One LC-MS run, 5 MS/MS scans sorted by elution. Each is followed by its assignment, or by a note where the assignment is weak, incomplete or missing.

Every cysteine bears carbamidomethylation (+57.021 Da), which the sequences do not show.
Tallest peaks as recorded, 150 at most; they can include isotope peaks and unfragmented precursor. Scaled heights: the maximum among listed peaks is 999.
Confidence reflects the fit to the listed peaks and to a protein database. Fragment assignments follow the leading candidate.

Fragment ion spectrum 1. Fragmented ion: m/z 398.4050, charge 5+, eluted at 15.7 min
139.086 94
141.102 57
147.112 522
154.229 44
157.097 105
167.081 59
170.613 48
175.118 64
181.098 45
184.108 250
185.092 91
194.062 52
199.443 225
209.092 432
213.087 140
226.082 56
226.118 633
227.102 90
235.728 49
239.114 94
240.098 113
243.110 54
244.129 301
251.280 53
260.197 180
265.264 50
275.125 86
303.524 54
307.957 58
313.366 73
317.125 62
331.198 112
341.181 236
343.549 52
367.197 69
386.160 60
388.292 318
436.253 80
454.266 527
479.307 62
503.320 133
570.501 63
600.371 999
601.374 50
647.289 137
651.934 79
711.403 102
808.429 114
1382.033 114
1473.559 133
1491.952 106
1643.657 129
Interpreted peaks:
600.371 → y5
226.118 → b2-H2O
454.266 → internal PDKL
147.112 → y1
388.292 → y3
244.129 → b2
341.181 → b3
260.197 → y2
213.087 → internal PD
647.289 → internal PSSTHH
503.320 → y4
157.097 → internal PS-CO
711.403 → y6-NH3
239.114 → internal TH
185.092 → internal PS
227.102 → b2-NH3
275.125 → internal HH
167.081 → internal PS-H2O
243.110 → internal QN
601.374 → y5 iso1
Putative peptide: DKPSSTHHQQNQPDKLK
Probability: 90%

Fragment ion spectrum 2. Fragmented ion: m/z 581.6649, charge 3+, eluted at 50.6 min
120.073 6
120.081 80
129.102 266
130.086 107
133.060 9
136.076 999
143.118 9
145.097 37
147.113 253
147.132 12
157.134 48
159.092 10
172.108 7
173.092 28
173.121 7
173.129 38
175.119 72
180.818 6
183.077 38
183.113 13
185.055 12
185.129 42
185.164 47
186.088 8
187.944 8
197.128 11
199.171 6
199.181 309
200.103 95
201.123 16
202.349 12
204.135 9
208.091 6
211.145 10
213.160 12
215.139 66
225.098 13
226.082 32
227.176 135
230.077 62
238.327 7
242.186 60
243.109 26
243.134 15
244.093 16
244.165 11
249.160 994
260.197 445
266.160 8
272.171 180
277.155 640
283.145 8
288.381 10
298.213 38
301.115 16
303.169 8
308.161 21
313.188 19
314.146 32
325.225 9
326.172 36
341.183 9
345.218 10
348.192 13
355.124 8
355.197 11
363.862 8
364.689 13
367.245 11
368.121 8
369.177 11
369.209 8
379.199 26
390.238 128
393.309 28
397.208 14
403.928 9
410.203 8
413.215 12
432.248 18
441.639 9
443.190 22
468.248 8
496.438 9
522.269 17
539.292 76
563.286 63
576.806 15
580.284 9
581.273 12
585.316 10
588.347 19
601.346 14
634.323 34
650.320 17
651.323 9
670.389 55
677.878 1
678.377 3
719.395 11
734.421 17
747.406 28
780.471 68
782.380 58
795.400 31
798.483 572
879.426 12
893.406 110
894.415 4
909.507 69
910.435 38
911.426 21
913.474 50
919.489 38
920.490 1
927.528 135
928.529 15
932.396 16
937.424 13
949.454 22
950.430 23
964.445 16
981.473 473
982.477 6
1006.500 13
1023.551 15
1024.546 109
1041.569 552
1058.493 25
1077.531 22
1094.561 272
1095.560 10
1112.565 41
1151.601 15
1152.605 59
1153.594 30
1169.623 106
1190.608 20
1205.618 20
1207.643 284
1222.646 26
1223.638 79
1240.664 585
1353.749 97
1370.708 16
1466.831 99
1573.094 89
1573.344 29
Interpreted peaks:
136.076 → immonium Y
249.160 → a2
277.155 → b2
1240.664 → y11
798.483 → y7
1041.569 → y9
260.197 → y2
199.181 → internal LI-CO
129.102 → y1-H2O
147.113 → y1
227.176 → internal LI
927.528 → y8
390.238 → b3
1024.546 → b9-H2O
130.086 → y1-NH3
1169.623 → y10
1466.831 → y13
1353.749 → y12
200.103 → internal AQ
1223.638 → y11-NH3
539.292 → internal PLRGD
909.507 → y8-H2O
780.471 → y7-H2O
242.186 → y2-H2O
1152.605 → y10-NH3
157.134 → internal IA-CO
185.129 → internal IA
298.213 → internal LIA
226.082 → internal NE-H2O
314.146 → internal AQN
1222.646 → y11-H2O
243.109 → internal QN
443.190 → internal AQNE
313.188 → internal IAQ
588.347 → y5
432.248 → y4
244.093 → internal NE
928.529 → y8 iso1
1023.551 → y9-H2O
576.806 → y10-NH3++
367.245 → internal PLR
211.145 → internal PL
585.316 → y10++
172.108 → internal AQ-CO
Putative peptide: LYLIAQNEPLRGDLK
Probability: 99%

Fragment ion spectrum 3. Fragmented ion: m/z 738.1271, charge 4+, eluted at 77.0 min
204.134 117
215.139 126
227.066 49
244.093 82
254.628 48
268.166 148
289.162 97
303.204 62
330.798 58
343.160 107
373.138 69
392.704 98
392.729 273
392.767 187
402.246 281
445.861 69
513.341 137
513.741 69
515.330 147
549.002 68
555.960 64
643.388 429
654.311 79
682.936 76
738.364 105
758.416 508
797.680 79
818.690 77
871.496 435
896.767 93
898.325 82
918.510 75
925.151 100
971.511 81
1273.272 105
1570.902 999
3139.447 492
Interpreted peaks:
758.416 → y6
871.496 → y7
643.388 → y5
402.246 → y3
515.330 → y4
343.160 → b3
289.162 → y2
654.311 → b6-H2O
373.138 → internal DQE
Putative peptide: VDQELSLIDQLQHESQSQLDQLINR
Probability: 90%

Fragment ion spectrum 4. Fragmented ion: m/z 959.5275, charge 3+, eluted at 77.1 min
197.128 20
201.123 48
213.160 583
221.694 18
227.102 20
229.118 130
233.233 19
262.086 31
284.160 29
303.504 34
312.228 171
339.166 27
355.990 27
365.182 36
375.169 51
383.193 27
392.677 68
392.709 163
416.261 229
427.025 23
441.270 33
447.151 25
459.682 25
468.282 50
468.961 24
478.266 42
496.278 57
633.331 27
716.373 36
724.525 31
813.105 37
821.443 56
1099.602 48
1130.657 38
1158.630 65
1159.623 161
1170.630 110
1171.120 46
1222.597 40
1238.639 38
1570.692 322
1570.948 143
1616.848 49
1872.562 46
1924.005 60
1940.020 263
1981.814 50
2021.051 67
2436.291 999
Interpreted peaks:
2436.291 → y21
213.160 → b2
416.261 → y3
312.228 → b3
229.118 → internal VE
1924.005 → y16-NH3
496.278 → internal PPTSI
201.123 → internal SI
716.373 → y6
441.270 → b4
383.193 → internal PPTS
227.102 → internal EP
Putative peptide: VIVEPPTSIPLDRFPISWLQGDQLR
Probability: 60%
Next best: other [40%]

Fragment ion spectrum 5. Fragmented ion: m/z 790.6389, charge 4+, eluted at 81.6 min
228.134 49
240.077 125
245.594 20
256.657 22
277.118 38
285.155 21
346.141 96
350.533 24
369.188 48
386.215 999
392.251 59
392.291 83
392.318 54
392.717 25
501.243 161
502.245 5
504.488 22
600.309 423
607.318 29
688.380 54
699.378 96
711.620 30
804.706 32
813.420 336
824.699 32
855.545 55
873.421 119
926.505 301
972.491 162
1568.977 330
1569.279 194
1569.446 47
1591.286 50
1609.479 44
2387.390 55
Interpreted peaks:
386.215 → y3
600.309 → y5
813.420 → y7
926.505 → y8
972.491 → b9
501.243 → y4
873.421 → b8
699.378 → y6
228.134 → internal QV
369.188 → y3-NH3
277.118 → internal EF
607.318 → b6
285.155 → internal GQV
502.245 → y4 iso1
Putative peptide: ALGHDLHEVGEGQVDAEFESILNVVDPNR
Probability: 90%

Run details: The sample was obtained from Schistosoma mansoni. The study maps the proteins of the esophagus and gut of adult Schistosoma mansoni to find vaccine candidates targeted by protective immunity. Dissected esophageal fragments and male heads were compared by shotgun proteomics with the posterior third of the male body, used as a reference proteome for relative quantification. Sample details: material: esophageal fragment; time: adult, 45 days after mouse infection. Protein digestion was performed with trypsin.